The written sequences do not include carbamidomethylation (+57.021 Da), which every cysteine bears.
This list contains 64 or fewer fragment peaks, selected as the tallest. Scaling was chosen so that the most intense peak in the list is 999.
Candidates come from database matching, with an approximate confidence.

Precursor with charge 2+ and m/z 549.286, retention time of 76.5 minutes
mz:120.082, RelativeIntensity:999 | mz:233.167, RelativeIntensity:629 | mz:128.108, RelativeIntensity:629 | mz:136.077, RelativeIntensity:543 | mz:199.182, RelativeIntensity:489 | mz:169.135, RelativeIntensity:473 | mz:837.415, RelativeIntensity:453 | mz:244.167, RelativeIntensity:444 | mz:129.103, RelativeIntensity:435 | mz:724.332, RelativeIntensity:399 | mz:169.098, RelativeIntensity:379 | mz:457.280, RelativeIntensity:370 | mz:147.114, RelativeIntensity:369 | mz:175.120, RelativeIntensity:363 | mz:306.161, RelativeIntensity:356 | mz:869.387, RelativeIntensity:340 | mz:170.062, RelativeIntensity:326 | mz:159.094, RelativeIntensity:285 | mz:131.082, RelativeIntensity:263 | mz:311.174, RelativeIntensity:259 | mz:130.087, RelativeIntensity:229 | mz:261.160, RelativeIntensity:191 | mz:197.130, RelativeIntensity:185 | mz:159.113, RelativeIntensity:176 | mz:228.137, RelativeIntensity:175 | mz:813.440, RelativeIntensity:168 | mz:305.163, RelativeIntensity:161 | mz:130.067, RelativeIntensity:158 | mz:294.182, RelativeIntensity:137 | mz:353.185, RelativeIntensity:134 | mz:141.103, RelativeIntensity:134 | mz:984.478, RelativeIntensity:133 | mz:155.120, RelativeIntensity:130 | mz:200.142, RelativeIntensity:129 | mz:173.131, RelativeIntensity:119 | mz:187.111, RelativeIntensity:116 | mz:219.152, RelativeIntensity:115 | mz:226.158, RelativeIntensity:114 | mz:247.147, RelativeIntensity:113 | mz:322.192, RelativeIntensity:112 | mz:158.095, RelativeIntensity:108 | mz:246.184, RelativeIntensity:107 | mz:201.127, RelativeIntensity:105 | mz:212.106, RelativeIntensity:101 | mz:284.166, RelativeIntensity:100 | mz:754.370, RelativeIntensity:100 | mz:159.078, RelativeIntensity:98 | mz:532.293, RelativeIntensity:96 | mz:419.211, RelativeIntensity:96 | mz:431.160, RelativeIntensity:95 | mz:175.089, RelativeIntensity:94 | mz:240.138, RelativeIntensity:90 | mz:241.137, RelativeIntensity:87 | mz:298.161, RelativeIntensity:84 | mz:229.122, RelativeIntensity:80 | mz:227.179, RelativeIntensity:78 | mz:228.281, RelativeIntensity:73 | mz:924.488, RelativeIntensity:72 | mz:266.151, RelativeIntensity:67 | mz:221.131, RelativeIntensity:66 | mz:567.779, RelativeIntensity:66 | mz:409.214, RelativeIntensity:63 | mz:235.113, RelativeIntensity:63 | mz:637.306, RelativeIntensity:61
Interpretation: LFISNNDFK
Conf.: 99%
Modifications: none
Chemical formula: C51H76N12O15
Monoisotopic mass: 1096.5553 Da
Intensity explained: 30%
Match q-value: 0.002
From protein: RING finger protein 17 (A0A8R2AQT8)
Taxon: Bombyx mori
Observed mass: 1096.557 Da
Annotation:
mz,ion
120.08,imm F
129.10,y1-H2O
130.09,y1-NH3
147.11,y1
233.17,a2
261.16,b2
294.18,y2
409.21,y3
419.21,y7²⁺
637.31,y5
724.33,y6
837.42,y7
984.48,y8

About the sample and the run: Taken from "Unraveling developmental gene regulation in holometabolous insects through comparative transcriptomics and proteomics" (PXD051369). Species of origin: Bombyx mori. Sample details: material: whole animal; time: egg, freshly laid (white); stage: egg. Digestion: trypsin. MS instrument: Orbitrap Exploris 480 | fragmentation: HCD.